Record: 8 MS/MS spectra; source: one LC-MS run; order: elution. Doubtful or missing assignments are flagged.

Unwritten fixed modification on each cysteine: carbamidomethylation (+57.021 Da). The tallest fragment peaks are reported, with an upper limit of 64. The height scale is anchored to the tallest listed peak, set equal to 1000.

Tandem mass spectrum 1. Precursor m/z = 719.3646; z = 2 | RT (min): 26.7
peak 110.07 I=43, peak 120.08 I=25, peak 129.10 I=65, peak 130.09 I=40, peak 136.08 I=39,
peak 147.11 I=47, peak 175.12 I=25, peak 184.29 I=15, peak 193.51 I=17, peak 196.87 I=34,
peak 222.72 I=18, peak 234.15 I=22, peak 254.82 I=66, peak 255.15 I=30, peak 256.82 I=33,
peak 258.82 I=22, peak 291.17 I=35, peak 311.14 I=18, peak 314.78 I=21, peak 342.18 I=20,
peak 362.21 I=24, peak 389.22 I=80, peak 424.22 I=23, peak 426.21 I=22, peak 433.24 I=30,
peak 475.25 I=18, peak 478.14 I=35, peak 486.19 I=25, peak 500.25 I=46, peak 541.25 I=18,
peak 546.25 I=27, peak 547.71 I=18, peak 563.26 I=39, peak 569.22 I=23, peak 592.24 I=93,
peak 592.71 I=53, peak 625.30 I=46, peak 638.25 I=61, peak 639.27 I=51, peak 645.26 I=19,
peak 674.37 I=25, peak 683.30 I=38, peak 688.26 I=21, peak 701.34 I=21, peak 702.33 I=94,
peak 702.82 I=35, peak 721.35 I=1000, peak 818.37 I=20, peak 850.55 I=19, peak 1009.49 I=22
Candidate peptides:
* YAGRDPSASVAAGSK as its M+1 isotope | 90%
Molecular formula: C60H97N19O22; Monoisotopic mass: 1435.7056 Da
Interpreted peaks:
- 129.10: y1-18
- 130.09: y1-17
- 136.08: Imm-Y
- 147.11: y1
- 234.15: y2
- 291.17: y3
- 362.21: y4
- 433.24: y5
- 563.26: b5

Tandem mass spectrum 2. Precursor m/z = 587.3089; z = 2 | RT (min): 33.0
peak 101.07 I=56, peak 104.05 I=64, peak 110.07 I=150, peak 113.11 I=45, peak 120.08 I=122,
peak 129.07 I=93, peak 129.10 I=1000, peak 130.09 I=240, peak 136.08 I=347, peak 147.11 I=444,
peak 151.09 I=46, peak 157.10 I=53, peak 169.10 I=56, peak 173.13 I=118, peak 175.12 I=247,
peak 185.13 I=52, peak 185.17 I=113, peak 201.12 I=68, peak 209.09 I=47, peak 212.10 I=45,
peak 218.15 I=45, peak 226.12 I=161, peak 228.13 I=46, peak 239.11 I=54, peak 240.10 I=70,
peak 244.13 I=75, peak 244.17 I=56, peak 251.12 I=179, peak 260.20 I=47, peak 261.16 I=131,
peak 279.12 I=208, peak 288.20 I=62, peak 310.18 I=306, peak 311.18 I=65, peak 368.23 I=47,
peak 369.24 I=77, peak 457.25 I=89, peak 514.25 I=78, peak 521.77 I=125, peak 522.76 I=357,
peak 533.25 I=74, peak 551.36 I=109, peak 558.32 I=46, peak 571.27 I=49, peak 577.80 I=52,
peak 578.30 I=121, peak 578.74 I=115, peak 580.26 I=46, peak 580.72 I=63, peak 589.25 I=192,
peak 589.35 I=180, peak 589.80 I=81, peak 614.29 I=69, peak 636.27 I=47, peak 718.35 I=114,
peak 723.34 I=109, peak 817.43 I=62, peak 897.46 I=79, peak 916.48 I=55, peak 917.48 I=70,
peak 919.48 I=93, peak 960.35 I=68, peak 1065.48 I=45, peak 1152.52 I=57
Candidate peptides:
* QQVVGGDSNLR as its M+1 isotope | 85%
* other | 15%
Molecular formula: C47H81N17O18; Monoisotopic mass: 1171.5945 Da
Interpreted peaks:
- 101.07: a1
- 175.12: y1
- 239.11: b2-18
- 240.10: b2-17
- 288.20: y2
- 577.80: prec-18(2+)
- 578.30: prec-17(2+)
- 718.35: y7
- 817.43: y8
- 916.48: y9

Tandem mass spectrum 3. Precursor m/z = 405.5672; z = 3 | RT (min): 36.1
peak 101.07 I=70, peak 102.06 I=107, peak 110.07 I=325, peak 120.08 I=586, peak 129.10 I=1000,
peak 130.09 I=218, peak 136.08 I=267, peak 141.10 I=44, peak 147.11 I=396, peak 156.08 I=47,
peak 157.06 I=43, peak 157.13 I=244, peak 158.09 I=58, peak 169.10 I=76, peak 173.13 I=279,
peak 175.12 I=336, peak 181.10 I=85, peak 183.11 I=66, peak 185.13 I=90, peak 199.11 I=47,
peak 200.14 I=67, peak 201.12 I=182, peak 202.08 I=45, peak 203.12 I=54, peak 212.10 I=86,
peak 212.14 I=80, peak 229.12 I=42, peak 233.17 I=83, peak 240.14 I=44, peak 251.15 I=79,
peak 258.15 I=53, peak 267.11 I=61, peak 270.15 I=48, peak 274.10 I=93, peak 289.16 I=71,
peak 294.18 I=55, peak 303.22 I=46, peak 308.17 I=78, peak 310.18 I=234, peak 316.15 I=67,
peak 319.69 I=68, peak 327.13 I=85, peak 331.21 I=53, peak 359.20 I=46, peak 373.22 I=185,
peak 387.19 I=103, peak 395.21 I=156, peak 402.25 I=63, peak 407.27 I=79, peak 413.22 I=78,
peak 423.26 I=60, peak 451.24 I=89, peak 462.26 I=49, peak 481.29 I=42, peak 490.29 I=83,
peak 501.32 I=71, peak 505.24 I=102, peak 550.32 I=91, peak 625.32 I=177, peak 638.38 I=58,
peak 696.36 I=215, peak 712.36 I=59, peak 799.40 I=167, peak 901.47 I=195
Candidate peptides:
* IAKPNDIESVK as its M+1 isotope | 75%
* other | 25%
Interpreted peaks:
- 102.06: Imm-E
- 129.10: y1-18
- 130.09: y1-17
- 147.11: y1
- 157.13: a2
- 185.13: b2
- 451.24: y8(2+)
- 462.26: y4
- 901.47: y8

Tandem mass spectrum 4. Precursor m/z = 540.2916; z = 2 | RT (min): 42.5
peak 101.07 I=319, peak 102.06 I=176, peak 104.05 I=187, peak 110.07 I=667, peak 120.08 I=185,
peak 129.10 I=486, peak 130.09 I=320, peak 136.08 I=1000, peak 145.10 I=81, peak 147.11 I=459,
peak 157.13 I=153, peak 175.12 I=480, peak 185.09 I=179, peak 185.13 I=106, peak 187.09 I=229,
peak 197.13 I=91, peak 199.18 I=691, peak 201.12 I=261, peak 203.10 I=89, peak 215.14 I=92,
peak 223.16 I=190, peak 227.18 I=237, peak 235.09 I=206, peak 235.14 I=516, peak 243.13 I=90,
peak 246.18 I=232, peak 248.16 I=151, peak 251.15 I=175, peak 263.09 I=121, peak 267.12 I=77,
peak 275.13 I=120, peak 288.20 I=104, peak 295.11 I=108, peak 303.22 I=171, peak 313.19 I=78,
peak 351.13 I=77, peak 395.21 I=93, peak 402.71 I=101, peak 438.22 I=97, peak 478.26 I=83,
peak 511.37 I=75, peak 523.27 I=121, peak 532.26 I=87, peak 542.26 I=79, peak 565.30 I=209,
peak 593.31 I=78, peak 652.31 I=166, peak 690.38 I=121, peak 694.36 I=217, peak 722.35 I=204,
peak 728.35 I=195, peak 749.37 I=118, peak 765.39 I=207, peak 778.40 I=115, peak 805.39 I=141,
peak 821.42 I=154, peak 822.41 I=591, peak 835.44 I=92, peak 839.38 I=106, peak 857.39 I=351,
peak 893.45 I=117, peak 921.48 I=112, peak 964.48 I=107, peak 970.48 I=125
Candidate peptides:
* LAQLEQGYR as its M+2 isotope | 95%
Molecular formula: C47H76N14O15; Monoisotopic mass: 1076.5615 Da
Interpreted peaks:
- 101.07: Imm-Q
- 102.06: Imm-E
- 136.08: Imm-Y
- 157.13: a2
- 175.12: y1
- 185.13: b2
- 313.19: b3
- 395.21: y3
- 438.22: y7-18(2+)
- 523.27: y4
- 652.31: y5
- 765.39: y6
- 893.45: y7

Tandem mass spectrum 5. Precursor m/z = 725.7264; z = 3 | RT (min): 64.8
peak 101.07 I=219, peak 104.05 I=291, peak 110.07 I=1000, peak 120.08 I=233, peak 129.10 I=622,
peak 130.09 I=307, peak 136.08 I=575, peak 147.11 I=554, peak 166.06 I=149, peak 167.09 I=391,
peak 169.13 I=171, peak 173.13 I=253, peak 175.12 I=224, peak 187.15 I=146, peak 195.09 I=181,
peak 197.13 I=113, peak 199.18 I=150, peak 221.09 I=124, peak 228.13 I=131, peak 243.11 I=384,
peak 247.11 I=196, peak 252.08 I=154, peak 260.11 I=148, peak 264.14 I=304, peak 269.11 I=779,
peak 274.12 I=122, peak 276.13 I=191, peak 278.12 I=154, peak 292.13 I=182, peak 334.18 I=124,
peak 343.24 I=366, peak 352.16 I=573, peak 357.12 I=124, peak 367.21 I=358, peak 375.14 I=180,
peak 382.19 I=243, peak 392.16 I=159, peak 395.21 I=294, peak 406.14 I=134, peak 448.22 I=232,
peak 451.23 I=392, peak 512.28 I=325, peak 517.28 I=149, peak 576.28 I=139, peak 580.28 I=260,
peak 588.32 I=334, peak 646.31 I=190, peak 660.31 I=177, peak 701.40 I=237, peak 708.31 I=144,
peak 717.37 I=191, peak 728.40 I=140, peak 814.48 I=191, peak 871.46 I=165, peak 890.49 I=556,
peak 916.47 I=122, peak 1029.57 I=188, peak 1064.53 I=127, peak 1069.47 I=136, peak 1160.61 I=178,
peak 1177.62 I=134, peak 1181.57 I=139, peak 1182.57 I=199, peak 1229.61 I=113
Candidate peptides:
* SIGHPGSMHLRPISTPYPVK as its M+1 isotope | 60%
* other | 40%
Interpreted peaks:
- 104.05: Imm-M
- 110.07: Imm-H
- 129.10: y1-18
- 130.09: y1-17
- 136.08: Imm-Y
- 147.11: y1
- 173.13: a2
- 343.24: y3
- 367.21: a4
- 382.19: internal MHL
- 395.21: b4
- 890.49: y16(2+)
- 916.47: b17(2+)

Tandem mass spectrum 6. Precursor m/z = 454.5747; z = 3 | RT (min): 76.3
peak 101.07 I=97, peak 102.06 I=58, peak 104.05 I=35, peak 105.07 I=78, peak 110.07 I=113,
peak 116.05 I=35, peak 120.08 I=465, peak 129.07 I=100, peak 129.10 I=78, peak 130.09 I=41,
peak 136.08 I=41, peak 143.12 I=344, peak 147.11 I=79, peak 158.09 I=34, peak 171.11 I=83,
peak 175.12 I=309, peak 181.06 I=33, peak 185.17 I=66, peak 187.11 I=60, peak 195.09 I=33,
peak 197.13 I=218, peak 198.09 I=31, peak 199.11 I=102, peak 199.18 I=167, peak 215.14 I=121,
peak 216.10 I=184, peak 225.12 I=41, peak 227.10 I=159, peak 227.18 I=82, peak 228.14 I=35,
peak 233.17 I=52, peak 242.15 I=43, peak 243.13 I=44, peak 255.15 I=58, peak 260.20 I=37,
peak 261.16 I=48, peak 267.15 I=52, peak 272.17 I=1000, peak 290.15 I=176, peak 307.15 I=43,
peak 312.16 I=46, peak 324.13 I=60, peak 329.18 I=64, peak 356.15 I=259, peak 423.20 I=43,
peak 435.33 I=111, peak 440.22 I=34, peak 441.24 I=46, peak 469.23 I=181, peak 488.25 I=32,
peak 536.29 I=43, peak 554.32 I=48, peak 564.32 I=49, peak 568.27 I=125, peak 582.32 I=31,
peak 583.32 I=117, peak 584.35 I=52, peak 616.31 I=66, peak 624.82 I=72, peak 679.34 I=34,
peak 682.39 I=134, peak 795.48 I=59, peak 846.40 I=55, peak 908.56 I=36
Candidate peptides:
* IINVVGEPIDDR, carrying a sodium ion in place of a proton (+21.982 Da) at an undetermined site | 35%
* other | 65%
Interpreted peaks:
- 158.09: y1-17
- 175.12: y1
- 199.18: a2
- 227.18: b2
- 290.15: y2
- 568.27: y10(2+)
- 616.31: y11-17(2+)
- 624.82: y11(2+)

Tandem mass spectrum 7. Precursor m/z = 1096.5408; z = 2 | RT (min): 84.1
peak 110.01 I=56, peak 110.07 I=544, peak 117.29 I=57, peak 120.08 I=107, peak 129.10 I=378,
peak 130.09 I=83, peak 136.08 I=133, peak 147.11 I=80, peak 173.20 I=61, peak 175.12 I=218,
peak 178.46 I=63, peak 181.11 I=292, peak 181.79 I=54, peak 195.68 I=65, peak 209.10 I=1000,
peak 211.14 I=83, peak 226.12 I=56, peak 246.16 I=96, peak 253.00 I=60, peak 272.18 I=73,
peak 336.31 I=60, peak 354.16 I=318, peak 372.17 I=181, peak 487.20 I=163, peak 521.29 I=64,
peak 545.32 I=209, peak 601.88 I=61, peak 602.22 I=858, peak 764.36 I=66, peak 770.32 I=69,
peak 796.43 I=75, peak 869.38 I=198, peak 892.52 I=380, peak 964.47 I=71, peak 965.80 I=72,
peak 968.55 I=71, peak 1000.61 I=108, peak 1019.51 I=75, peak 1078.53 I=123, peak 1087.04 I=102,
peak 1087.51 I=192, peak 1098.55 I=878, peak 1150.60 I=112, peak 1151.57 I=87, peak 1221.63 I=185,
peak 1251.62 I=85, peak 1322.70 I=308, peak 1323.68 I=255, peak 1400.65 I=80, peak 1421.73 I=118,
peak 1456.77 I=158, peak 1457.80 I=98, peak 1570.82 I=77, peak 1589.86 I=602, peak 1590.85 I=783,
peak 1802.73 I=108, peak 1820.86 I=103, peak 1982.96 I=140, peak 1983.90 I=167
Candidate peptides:
* HAYDDPAVTAEEPHIWIAR as its M+1 isotope | 99%
Molecular formula: C99H143N27O30; Monoisotopic mass: 2190.0494 Da
Interpreted peaks:
- 110.07: Imm-H
- 136.08: Imm-Y
- 175.12: y1
- 181.11: a2
- 209.10: b2
- 246.16: y2
- 354.16: b3-18
- 372.17: b3
- 487.20: b4
- 545.32: y4
- 602.22: b5
- 770.32: b7
- 869.38: b8
- 892.52: y7
- 964.47: b17-18(2+)
- 1087.04: prec-18(2+)
- 1087.51: prec-17(2+)
- 1150.60: y9
- 1221.63: y10
- 1322.70: y11
- 1421.73: y12
- 1589.86: y14
- 1590.85: y14 isotope
- 1982.96: y17

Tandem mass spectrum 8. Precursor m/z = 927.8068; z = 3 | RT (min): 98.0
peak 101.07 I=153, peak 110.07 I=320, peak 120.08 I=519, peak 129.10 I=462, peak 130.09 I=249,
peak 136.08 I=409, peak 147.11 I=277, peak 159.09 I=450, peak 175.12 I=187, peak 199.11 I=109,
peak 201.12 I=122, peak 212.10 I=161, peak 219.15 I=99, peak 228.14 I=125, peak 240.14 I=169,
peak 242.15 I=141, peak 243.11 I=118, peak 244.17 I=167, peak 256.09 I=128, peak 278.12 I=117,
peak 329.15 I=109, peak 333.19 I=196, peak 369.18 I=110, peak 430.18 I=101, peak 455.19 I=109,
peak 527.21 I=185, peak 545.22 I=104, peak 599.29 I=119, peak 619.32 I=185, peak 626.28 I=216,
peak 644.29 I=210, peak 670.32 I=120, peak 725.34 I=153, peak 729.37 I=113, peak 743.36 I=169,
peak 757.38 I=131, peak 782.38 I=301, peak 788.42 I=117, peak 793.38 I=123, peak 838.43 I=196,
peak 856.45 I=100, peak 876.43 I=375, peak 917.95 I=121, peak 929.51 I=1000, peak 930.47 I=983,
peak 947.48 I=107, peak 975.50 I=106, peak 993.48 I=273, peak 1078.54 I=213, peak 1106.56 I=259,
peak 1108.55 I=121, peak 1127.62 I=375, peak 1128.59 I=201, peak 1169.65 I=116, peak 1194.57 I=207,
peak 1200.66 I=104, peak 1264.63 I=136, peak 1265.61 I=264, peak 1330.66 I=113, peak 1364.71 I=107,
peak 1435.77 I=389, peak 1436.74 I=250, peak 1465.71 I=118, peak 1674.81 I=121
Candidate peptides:
* RVSFEYPNLPNQDEYTNLVEKPK as its M+1 isotope | 80%
* other | 20%
Interpreted peaks:
- 101.07: Imm-Q
- 120.08: Imm-F
- 129.10: y1-18
- 130.09: y1-17
- 136.08: Imm-Y
- 147.11: y1
- 242.15: y4-18(2+)
- 244.17: y2
- 455.19: internal PNQD
- 527.21: internal SFEY
- 619.32: b5
- 782.38: b6
- 993.48: b8
- 1106.56: b9
- 1674.81: y14

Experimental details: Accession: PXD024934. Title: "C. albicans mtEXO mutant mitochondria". Organism(s): Candida albicans. Sample details: material: isolated mitochondria; extract: FASP trypsin digest. Enzyme used for proteolysis: trypsin. For these measurements the instrument was LTQ Orbitrap Elite and fragmentation was done by HCD.